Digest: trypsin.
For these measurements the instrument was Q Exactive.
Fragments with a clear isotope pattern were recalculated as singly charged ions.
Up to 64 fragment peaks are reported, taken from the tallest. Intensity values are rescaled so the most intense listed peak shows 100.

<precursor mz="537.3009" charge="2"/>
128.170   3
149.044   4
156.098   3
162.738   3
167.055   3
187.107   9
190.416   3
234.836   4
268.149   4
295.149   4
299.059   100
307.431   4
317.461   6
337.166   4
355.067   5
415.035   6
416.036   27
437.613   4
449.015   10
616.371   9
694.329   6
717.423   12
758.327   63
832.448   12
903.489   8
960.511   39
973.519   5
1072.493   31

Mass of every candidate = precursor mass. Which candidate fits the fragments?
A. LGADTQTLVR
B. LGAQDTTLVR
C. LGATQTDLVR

Answer: A, LGADTQTLVR. Matched b and y ions by option: 5 for A, 3 for B and 3 for C.

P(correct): 99%
Fragment assignments: 616.371 y5; 717.423 y6; 832.448 y7; 903.489 y8; 960.511 y9